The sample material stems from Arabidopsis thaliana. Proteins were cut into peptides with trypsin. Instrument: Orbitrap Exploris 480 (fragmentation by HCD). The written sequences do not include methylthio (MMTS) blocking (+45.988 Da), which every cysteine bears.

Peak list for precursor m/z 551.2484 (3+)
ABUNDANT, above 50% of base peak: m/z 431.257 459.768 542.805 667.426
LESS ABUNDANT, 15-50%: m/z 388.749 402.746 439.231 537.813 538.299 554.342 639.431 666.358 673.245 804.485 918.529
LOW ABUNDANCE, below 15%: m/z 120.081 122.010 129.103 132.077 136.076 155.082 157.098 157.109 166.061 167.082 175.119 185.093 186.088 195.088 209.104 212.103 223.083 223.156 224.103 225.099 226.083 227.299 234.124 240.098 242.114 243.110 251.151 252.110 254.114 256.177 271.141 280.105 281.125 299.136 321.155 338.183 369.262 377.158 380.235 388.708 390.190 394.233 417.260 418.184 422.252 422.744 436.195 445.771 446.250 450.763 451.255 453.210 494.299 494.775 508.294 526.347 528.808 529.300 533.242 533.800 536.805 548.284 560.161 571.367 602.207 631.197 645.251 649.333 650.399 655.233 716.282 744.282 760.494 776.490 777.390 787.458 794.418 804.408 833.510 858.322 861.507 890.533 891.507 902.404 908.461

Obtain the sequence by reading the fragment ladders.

The precursor at m/z 551.2484, charge 3+, has a neutral mass of 1650.723 Da.

y ladder, read from the C-terminal end, beginning with water plus a proton (19.018):
y1 175.119: +156.101 = R
y3 439.231: +264.112 = a gap consistent with T + Y
y4 538.299: +99.068 = V
y5 666.358: +128.059 = Q
y6 794.418: +128.060 = Q
y7 908.461: +114.043 = N
From the last y ion to the intact peptide (MH+): 743.27 = a gap, not read here

In the b series, reading runs from the N-terminus and begins at a proton (1.007):
b2 251.151: +250.144 = a gap consistent with H + L/I
b3 338.183: +87.032 = S
b4 453.210: +115.027 = D
b5 602.207: +148.997 = C(+45.99)
b6 673.245: +71.038 = A
b7 744.282: +71.037 = A
b8 858.322: +114.040 = N

Combined: [gap 250.144]SDCAANQQV[gap 264.112]R. These steps give only the mass of each gap.

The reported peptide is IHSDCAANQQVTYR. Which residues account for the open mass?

Gap 250.144 -> IH (250.143)
Gap 264.112 -> TY (264.111)
Calculated mass 1650.724 Da; observed 1650.723 Da.

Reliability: almost certain
Explained peaks:
immonium Y 136.076
y1-H2O 157.109
y1 175.119
a2 223.156
b2 251.151
y2-NH3 321.155
b3 338.183
y6-H2O 2+ 388.708
y3 439.231
b4 453.210
y4 538.299
b5 602.207
a6 645.251
y5-NH3 649.333
b6-H2O 655.233
y5 666.358
b6 673.245
a7 716.282
b7 744.282
y6-NH3 777.390
y6 794.418
b8 858.322
y7 908.461